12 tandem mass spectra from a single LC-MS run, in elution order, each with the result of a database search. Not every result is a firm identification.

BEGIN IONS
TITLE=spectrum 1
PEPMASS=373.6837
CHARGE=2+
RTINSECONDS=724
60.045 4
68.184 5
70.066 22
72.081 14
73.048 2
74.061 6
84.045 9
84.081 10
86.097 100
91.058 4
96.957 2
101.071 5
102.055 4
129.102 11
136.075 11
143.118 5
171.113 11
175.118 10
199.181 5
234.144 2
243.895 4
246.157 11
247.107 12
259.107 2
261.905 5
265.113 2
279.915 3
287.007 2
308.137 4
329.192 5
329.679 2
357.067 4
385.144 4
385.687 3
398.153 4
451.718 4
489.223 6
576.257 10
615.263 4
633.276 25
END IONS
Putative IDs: {"LGSC(cam)GPR": "very high"}
Fragment assignments:
60.045: S immonium
70.066: P immonium
86.097: L/I immonium
143.118: a2
171.113: b2
175.118: y1
308.137: y6-H2O 2+
329.192: y3
489.223: y4
576.257: y5
615.263: y6-H2O
633.276: y6

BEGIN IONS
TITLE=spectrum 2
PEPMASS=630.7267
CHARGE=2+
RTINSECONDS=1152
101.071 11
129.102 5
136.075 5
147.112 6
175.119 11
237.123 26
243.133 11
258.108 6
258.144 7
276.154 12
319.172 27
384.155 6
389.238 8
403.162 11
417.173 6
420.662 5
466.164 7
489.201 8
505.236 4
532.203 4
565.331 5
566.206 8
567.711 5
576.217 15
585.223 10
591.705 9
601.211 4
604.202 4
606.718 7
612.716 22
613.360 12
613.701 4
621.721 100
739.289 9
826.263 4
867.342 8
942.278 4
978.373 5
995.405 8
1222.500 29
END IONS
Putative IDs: {"EAEC(cam)VEADSGR, carrying a calcium ion in place of two protons (+37.947 Da) at an undetermined site": "very low"}
Fragment assignments:
175.119: y1
319.172: y3
417.173: y4-NH3
505.236: y5
566.206: y10 2+
621.721: precursor-H2O 2+
942.278: b8

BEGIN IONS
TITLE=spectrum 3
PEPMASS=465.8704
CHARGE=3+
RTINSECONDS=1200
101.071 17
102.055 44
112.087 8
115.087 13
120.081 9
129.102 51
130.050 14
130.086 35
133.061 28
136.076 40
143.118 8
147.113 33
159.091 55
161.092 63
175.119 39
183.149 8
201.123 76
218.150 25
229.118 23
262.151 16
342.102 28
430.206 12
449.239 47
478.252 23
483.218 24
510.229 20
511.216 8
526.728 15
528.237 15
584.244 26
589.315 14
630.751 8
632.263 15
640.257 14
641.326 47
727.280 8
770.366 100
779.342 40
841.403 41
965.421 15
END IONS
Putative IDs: {"VEN(deam)SWGEDHGHK": "very high"}
Fragment assignments:
102.055: E immonium
129.102: y1-H2O
130.086: y1-NH3
147.113: y1
159.091: W immonium
201.123: a2
229.118: b2
478.252: y4
483.218: y8 2+
526.728: y9 2+
584.244: y10 2+
640.257: y11-NH3 2+
779.342: y7
965.421: y8

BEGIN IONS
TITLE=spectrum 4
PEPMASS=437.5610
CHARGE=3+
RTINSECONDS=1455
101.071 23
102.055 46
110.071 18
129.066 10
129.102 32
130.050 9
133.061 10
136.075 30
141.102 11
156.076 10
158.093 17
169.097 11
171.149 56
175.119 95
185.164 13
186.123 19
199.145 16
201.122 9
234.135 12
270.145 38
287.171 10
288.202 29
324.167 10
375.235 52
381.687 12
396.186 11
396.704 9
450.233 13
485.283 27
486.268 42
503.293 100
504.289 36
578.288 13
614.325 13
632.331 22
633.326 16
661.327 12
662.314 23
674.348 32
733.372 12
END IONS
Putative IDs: {"(cam)-TKYQTEQSLR": "moderate", "TK(cam)YQTEQSLR": "very low"}
The peaks do not settle the modification site.
Fragment assignments for the first candidate:
101.071: Q immonium
102.055: E immonium
136.075: Y immonium
158.093: y1-NH3
175.119: y1
201.122: internal SL
270.145: b2-NH3
287.171: b2
288.202: y2
375.235: y3
396.186: b6-NH3 2+
450.233: b3
485.283: y4-H2O
486.268: y4-NH3
503.293: y4
578.288: b4
614.325: y5-H2O
632.331: y5
661.327: b5-H2O
662.314: b5-NH3
733.372: y6

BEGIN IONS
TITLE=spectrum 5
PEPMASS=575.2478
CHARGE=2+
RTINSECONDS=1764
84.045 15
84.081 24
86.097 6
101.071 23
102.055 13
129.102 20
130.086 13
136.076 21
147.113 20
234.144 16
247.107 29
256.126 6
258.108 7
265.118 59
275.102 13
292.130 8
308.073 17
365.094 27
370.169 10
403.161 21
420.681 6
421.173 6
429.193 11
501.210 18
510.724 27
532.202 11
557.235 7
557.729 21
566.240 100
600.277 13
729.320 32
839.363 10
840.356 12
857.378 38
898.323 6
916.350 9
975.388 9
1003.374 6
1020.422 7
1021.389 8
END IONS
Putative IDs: not identified

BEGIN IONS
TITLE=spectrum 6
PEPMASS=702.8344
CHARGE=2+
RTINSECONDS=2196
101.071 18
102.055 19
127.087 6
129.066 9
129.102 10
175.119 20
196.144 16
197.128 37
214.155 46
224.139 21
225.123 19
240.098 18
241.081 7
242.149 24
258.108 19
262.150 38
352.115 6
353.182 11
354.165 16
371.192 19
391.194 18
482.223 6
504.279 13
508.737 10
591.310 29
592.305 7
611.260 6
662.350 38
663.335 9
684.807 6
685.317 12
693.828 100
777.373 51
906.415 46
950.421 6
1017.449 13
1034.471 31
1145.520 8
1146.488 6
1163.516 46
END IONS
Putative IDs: {"QLEQEN(deam)ASLESR": "very high"}
Fragment assignments:
101.071: a1
102.055: E immonium
175.119: y1
214.155: a2
224.139: b2-H2O
225.123: b2-NH3
240.098: internal EQ-H2O
242.149: b2
258.108: internal EQ
262.150: y2
353.182: b3-H2O
354.165: b3-NH3
371.192: b3
391.194: y3
482.223: b4-NH3
504.279: y4
508.737: y9-H2O 2+
591.310: y5
662.350: y6
693.828: precursor-H2O 2+
777.373: y7
906.415: y8
1017.449: y9-NH3
1034.471: y9
1146.488: y10-NH3
1163.516: y10

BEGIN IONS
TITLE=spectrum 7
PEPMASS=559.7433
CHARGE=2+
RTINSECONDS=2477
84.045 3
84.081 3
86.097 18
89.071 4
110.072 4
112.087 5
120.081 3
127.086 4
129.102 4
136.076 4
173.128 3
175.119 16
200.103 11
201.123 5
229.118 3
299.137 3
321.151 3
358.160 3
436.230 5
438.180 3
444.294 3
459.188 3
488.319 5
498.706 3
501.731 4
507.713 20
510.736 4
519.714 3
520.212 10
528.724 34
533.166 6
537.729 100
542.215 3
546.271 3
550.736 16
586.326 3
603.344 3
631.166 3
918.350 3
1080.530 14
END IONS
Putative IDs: {"AQYDDIVTR, carrying a calcium ion in place of two protons (+37.947 Da) at an undetermined site": "moderate"}
Fragment assignments:
84.045: Q-NH3 immonium
86.097: L/I immonium
112.087: R-NH3 immonium
136.076: Y immonium
175.119: y1
200.103: b2
488.319: y4
550.736: precursor-H2O 2+
603.344: y5
631.166: b5

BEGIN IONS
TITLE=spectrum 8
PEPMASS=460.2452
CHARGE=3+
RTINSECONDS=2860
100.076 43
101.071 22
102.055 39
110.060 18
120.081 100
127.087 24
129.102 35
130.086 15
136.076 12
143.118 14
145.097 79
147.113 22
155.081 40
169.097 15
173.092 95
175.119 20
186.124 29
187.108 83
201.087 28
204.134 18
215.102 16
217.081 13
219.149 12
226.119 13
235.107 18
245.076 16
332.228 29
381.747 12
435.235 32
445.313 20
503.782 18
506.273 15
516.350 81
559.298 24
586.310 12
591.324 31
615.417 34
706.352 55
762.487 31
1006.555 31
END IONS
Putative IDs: {"TAAENDFVTLK(ac)K": "very low"}
Fragment assignments:
102.055: E immonium
120.081: F immonium
129.102: y1-H2O
130.086: y1-NH3
143.118: K(ac) immonium
145.097: a2
147.113: y1
155.081: b2-H2O
173.092: b2
226.119: b3-H2O
503.782: y8 2+
559.298: y9-H2O 2+
1006.555: y8

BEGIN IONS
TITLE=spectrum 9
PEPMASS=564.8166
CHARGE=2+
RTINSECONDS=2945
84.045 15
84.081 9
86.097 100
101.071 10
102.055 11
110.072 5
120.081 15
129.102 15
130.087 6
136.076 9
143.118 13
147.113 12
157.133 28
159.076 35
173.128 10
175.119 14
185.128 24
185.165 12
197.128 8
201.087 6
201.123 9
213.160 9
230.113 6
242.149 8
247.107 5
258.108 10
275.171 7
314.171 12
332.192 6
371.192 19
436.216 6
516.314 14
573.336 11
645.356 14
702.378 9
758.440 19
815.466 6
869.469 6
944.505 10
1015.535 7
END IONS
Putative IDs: {"LAE(cam)LEGALQK": "low", "LAELE(cam)GALQK": "very low"}
The peaks do not settle the modification site.
Fragment assignments for the first candidate:
84.045: E-H2O immonium
84.081: K-NH3 immonium
86.097: L/I immonium
101.071: Q immonium
102.055: E immonium
129.102: y1-H2O
130.087: y1-NH3
147.113: y1
157.133: a2
185.128: b2
230.113: internal AE(cam)-CO
242.149: internal LQ
258.108: internal AE(cam)
275.171: y2
371.192: b3
516.314: y5
645.356: y6
758.440: y7
944.505: y8
1015.535: y9

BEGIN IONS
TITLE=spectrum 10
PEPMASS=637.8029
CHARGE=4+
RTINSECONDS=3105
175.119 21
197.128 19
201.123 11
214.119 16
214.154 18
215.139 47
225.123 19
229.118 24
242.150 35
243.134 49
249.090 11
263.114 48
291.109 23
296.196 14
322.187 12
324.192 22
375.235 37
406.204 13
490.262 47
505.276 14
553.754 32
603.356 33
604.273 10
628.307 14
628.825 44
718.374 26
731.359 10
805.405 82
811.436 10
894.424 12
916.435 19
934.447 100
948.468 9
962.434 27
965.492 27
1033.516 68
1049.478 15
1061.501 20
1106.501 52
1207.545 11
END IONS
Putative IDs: {"IQEASHSQVLTM(ox)TPDYQSH(cam)FR": "very low"}
Fragment assignments:
175.119: y1
214.154: a2
225.123: b2-NH3
242.150: b2
322.187: y2
553.754: y8 2+
604.273: y9 2+
731.359: y5
894.424: y6
1106.501: y8
1207.545: y9

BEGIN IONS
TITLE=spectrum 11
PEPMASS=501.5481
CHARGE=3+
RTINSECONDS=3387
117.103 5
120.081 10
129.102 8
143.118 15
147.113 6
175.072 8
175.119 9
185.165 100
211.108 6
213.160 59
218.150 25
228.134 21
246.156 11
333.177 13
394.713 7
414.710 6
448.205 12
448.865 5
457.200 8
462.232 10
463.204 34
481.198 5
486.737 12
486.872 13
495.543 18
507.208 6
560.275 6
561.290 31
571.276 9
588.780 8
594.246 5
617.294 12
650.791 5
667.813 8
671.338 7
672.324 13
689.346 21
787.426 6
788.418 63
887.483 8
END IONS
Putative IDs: {"DSLENTLTESEAR + a calcium ion in place of two protons (+37.947 Da) (site open)": "low"}
Fragment assignments:
175.072: a2
175.119: y1
246.156: y2
462.232: y4
463.204: y12 3+
495.543: precursor-H2O 3+
594.246: y10 2+
650.791: y11 2+

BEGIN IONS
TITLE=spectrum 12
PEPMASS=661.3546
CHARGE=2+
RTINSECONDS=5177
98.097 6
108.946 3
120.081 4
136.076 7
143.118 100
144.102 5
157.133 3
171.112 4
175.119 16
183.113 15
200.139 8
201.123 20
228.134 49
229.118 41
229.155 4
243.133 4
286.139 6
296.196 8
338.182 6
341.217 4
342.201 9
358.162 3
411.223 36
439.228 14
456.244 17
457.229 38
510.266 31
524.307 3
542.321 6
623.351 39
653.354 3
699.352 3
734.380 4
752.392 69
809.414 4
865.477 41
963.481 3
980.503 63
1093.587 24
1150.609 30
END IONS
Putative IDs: {"(fo)-LSLDIEIATYR": "moderate", "LS(fo)LDIEIATYR": "very low"}
The peaks do not settle the modification site.
Fragment assignments for the first candidate:
136.076: Y immonium
175.119: y1
201.123: a2
229.118: b2
243.133: internal IE
338.182: y2
342.201: b3
358.162: internal DIE
439.228: y3
457.229: b4
510.266: y4
623.351: y5
699.352: b6
734.380: y6-H2O
752.392: y6
865.477: y7
963.481: y8-NH3
980.503: y8
1093.587: y9

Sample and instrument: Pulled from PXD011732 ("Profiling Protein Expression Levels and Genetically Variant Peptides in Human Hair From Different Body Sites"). Sample origin: Homo sapiens. Enzymatic digestion was performed using trypsin. Acquisition: HCD on Q Exactive.